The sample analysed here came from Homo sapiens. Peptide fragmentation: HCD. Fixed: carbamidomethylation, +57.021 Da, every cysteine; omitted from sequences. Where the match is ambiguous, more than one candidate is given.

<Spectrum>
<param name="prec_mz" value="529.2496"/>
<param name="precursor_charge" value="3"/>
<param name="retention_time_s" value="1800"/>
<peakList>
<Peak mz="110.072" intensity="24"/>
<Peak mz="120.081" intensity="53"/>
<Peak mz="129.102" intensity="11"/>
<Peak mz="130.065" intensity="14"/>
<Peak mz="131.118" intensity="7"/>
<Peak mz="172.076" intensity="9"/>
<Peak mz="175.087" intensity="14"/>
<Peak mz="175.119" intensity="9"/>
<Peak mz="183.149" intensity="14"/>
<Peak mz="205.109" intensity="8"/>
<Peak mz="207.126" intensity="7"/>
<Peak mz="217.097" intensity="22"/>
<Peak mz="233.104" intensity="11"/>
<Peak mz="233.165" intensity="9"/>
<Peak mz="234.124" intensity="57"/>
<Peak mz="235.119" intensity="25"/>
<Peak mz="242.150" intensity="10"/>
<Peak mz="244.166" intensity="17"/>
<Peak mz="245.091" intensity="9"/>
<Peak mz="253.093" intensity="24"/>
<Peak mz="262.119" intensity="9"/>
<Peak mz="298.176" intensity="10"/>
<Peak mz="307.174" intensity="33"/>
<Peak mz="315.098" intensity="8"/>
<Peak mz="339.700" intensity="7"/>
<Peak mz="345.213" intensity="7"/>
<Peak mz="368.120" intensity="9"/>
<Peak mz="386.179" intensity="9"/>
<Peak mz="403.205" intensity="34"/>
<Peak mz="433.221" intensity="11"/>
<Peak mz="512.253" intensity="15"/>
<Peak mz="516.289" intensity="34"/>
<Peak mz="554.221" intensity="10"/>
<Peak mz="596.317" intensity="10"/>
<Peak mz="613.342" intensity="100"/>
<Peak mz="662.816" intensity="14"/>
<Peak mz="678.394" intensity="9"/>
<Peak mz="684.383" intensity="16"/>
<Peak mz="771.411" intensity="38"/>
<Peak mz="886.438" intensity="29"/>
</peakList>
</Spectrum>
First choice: NFSVDHDSAPLNNR - almost certain, 99%
Modifications: none
Elemental formula: C66H100N22O24
Precursor mass error: -0.7 ppm
Protein: Ceramide transfer protein (CERT1, Q9Y5P4)
Position in protein: 530-543
Protein's organism: Homo sapiens
Neutral mass: 1584.727 Da
Order not fixed by the main ion series: N1-F2, S3-D5
Peak identities:
175.119 → y1 +R
403.205 → y3 +NN
516.289 → y4 +L
613.342 → y5 +P
307.174 → y5^2
684.383 → y6 +A
771.411 → y7 +S
886.438 → y8 +D
512.253 → y9^2 +H
662.816 → y12^2 +SVD
262.119 → b2 +NF
386.179 → y3-NH3
596.317 → y5-NH3
245.091 → b2-NH3
234.124 → a2
253.093 → internal DH
368.120 → internal DHD
110.072 → immonium H
120.081 → immonium F